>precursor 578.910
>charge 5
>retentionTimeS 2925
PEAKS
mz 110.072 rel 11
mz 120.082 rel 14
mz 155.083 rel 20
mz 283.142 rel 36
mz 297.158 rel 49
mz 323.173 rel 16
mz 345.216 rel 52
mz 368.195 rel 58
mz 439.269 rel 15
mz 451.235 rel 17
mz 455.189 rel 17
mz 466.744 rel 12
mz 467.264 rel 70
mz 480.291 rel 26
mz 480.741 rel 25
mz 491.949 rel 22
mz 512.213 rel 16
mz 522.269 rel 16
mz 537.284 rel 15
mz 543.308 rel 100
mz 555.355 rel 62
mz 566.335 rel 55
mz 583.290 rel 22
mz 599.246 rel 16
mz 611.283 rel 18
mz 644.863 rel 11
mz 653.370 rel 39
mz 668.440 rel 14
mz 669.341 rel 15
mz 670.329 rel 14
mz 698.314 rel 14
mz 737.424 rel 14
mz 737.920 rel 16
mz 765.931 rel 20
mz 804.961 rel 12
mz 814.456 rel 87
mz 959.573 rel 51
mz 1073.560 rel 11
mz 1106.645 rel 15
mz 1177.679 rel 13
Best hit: PAQAVVSPGQGDGVPGPAQAFPGHLPLPTK
Match confidence: 90%
PTMs: none; Chemical formula: C131H204N36O38; Matched intensity: 84%; Bond coverage: 14 of 29; Taxon: Homo sapiens; Observed mass: 2889.514 Da
Matched peaks:
y3 345.216
y5 555.355
y6 668.440
y9 959.573
y9(2+) 480.291
y10 1106.645
y11 1177.679
y14(2+) 737.424
y14(3+) 491.949
y15(2+) 765.931
y16(2+) 814.456
y16(3+) 543.308
b3 297.158
b4 368.195
b5 467.264
b6 566.335
b7 653.370
y12-NH3(2+) 644.863
a5 439.269
internal PG 155.083
internal PGQ 283.142
internal PGPA 323.173
internal PGPAQ 451.235
internal PGQGD 455.189
internal PGQGDG 512.213
internal PGPAQA 522.269
imm. H 110.072
imm. F 120.082
y14(2+) M+1 737.920

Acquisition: The specimen is from Homo sapiens. Which fragmentation method? HCD.